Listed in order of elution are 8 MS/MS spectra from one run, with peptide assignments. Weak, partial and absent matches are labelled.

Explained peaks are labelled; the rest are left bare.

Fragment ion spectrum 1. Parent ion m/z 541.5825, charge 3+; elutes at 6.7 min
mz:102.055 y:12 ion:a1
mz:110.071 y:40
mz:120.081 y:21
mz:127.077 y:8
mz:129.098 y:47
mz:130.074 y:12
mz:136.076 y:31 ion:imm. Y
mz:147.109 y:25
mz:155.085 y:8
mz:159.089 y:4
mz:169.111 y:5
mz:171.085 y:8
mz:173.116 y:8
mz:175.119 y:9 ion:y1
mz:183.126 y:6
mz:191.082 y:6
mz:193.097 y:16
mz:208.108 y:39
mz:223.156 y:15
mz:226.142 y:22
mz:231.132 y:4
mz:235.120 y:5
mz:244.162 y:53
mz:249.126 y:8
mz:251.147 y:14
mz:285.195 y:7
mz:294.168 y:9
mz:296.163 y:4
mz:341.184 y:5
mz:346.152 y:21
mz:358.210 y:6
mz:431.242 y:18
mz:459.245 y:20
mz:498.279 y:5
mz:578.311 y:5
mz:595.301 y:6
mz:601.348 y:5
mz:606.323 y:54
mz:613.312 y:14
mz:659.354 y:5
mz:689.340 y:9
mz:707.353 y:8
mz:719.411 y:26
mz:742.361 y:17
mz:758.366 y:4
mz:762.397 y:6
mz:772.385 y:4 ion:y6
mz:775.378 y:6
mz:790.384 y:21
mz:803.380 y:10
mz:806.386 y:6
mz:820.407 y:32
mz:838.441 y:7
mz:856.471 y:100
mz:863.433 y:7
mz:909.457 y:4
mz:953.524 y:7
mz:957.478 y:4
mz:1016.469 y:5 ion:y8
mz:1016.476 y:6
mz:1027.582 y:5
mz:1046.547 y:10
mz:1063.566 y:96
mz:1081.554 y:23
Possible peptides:
1. EAEYIDEEEPNKR selected as M+1 (25%)
2. NFATSNKMDMTFSK selected as M+1 (10%)
The evidence is split between these peptides.
Measured neutral mass: 1621.726 Da (M+1 peak)

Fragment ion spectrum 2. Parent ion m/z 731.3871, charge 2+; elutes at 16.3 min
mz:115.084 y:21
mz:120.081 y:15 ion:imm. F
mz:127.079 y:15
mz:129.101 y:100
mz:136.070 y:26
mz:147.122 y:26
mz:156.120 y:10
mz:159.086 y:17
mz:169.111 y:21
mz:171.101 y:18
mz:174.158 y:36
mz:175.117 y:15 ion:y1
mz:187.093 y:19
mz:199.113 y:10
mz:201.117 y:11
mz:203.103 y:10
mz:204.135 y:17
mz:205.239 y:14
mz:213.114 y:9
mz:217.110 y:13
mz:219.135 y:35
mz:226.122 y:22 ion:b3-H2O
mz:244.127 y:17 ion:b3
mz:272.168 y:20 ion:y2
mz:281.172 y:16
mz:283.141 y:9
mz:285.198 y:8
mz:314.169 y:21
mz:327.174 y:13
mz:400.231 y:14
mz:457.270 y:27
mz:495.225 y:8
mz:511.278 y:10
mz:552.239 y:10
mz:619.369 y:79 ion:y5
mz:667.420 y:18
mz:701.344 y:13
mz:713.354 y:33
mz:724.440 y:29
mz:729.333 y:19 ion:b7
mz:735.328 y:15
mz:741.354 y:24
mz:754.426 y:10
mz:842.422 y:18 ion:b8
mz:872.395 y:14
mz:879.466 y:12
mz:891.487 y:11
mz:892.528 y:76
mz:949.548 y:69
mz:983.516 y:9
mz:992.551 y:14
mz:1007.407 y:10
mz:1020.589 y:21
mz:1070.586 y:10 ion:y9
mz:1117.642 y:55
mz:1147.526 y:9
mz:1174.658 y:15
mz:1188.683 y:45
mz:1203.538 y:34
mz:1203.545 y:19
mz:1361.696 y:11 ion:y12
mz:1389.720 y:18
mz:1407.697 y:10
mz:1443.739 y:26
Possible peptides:
1. VSGFNSHIPHIPR selected as M+1 (90%)
Measured neutral mass: 1460.760 Da (M+1 peak)
Residues the ladder does not order: S2-G3, N5-H7, P9-I11

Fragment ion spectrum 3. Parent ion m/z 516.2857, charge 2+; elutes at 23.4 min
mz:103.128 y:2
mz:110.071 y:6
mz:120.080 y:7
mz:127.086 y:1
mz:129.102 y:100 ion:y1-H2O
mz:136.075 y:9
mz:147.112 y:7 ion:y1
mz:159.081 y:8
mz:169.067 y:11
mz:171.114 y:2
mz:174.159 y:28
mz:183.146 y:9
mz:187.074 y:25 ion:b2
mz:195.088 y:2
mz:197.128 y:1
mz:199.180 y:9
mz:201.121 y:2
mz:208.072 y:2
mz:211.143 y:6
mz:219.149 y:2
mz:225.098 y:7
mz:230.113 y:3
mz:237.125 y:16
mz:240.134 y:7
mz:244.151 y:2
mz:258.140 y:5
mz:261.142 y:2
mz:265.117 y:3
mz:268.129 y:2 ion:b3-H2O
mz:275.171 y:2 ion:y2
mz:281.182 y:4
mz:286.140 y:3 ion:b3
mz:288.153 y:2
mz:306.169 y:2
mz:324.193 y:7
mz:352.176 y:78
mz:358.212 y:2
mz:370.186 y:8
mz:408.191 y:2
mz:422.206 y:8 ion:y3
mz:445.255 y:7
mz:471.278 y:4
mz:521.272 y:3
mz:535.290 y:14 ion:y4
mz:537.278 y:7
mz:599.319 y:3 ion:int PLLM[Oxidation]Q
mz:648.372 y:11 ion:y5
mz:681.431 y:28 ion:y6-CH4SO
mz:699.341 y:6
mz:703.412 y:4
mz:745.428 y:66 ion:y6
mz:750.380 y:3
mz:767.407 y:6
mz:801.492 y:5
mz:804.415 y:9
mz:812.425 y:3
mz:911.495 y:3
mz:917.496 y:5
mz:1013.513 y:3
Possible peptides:
1. EGVPLLM[Oxidation]QK selected as M+1 (99%)
Measured neutral mass: 1030.557 Da (M+1 peak)
Residues the ladder does not order: E1-G2

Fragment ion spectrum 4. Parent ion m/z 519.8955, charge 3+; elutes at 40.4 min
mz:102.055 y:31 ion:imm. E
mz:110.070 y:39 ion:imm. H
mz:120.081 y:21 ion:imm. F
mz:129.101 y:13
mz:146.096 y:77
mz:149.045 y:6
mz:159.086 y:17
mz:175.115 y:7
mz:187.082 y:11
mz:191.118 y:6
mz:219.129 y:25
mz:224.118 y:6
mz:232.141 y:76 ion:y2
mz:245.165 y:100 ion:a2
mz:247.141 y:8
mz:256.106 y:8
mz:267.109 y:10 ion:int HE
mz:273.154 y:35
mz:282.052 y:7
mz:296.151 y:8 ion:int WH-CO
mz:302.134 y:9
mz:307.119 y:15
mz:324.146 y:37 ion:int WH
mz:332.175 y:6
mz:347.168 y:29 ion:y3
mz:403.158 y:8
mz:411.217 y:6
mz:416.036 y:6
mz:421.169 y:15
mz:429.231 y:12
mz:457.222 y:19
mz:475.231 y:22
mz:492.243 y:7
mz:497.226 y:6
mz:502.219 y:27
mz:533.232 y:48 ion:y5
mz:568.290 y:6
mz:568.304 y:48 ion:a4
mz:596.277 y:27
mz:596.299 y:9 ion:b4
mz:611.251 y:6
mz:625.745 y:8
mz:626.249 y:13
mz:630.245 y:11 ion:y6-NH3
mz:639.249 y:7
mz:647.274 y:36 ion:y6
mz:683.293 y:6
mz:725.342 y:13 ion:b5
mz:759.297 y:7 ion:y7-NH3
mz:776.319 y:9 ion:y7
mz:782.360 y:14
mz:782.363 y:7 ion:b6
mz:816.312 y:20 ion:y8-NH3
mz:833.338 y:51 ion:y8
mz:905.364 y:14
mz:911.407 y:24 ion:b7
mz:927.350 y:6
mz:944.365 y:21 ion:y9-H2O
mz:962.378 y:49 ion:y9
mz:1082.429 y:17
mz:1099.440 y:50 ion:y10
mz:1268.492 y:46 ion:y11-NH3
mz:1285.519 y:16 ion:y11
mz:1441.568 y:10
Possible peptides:
1. [Delta:H(2)C(2)]-VFWHEGENGEDGR (80%)
Measured neutral mass: 1556.665 Da

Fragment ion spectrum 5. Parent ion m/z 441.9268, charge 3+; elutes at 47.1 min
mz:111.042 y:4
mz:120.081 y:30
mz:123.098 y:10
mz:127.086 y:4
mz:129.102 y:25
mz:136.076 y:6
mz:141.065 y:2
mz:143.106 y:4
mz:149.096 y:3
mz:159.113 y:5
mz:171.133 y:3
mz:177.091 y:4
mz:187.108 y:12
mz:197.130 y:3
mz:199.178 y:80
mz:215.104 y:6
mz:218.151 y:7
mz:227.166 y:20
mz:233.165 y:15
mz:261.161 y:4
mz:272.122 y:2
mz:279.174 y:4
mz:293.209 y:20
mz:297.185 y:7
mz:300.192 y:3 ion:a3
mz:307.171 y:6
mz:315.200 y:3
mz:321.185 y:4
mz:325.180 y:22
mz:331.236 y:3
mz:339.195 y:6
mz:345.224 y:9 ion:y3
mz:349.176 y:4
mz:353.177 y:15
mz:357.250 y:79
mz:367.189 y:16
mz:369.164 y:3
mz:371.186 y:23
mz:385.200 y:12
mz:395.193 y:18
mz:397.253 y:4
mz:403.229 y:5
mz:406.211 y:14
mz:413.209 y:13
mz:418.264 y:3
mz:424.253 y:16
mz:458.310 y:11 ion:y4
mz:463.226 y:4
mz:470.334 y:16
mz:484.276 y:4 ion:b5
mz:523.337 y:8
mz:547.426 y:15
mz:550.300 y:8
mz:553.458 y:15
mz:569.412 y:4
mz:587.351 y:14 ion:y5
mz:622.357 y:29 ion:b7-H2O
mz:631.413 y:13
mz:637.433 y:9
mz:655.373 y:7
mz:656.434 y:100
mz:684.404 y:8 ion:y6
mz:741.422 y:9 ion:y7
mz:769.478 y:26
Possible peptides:
1. IVDVGVGPELLGR (90%)
Error: +2.1 ppm
Measured neutral mass: 1322.759 Da
Residues the ladder does not order: I1-G5, L11-R13

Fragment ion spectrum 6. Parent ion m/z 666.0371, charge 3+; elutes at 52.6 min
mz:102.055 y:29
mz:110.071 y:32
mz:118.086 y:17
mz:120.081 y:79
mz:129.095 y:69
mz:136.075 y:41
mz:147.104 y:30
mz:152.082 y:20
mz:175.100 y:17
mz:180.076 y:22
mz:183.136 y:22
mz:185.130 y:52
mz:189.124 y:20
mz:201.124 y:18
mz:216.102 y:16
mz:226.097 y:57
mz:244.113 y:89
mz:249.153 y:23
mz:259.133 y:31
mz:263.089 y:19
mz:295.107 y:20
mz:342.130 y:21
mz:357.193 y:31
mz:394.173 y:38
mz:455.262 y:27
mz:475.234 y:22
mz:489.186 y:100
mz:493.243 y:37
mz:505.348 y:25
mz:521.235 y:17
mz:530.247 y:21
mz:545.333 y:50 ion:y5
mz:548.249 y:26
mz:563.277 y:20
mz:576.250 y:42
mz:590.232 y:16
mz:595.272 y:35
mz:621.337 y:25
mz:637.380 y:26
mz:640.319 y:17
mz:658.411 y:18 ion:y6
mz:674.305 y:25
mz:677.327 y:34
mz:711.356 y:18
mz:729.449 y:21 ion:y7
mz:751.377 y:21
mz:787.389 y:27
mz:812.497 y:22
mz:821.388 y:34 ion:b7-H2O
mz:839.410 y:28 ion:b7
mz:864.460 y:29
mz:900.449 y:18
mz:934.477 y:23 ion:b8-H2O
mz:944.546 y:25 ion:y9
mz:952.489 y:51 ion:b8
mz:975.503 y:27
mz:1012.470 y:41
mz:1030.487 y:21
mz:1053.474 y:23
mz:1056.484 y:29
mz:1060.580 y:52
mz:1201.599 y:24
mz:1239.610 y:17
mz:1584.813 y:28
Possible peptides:
1. KPQPDWSIVSQALPTLSK selected as M+1 (90%)
Measured neutral mass: 1995.089 Da (M+1 peak)
Residues the ladder does not order: K1-S7, S10-Q11, P14-K18

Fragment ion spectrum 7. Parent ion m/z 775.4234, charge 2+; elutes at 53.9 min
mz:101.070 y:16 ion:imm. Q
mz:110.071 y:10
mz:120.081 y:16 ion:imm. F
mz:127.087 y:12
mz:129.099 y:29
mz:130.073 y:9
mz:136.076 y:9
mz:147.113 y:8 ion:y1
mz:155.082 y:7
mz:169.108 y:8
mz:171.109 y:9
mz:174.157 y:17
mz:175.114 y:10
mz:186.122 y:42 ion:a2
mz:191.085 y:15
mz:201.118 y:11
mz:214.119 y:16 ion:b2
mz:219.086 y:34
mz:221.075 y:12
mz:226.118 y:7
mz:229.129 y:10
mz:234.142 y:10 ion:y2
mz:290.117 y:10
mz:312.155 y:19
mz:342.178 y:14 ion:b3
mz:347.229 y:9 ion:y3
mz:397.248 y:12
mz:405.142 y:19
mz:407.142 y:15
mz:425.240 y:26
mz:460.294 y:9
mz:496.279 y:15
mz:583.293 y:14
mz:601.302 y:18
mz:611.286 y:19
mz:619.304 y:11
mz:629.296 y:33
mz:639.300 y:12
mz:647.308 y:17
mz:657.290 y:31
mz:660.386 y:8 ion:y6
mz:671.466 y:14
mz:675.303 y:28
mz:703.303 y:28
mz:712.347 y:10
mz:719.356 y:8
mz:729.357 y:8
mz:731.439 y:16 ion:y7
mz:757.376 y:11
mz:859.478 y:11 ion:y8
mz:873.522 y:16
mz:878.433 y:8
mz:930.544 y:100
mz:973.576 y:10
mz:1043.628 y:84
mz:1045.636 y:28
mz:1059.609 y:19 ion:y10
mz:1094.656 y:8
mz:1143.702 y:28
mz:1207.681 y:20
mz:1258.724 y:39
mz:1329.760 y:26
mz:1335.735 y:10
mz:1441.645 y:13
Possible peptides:
1. NVQFSLQAAEILSK selected as M+2 (90%)
Measured neutral mass: 1548.832 Da (M+2 peak)
Residues the ladder does not order: N1-V2, S5-L6, A9-I11

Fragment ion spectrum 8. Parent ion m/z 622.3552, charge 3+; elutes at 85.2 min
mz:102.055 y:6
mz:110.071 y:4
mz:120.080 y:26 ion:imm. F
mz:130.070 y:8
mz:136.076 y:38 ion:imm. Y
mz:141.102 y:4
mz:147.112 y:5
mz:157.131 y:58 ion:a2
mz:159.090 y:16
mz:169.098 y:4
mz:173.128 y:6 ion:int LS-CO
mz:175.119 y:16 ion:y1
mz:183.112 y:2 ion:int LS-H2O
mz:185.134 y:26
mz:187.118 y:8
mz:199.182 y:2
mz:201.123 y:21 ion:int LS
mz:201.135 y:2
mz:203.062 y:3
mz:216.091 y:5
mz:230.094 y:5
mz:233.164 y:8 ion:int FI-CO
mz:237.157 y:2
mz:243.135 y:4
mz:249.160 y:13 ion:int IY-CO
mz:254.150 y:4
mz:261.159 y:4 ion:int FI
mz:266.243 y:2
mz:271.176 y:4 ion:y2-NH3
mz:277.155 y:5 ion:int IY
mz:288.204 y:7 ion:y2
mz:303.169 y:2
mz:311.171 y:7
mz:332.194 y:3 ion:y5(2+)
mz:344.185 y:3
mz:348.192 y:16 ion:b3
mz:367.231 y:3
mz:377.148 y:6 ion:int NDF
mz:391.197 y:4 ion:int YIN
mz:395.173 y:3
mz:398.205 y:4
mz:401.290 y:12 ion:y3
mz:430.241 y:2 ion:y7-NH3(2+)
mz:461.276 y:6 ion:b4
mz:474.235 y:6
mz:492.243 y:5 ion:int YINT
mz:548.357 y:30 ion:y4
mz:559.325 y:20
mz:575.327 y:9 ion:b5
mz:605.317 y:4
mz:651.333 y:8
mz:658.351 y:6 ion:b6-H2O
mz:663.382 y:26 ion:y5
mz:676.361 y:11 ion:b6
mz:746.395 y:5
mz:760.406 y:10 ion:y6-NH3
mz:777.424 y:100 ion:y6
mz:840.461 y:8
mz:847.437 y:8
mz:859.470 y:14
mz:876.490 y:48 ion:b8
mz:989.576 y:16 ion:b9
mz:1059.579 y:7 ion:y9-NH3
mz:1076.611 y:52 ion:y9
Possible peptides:
1. AIYINTLSLVNDFIIR (99%)
Error: -1.1 ppm
Measured neutral mass: 1864.044 Da
Residues the ladder does not order: A1-Y3

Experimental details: The peptides result from digestion with trypsin.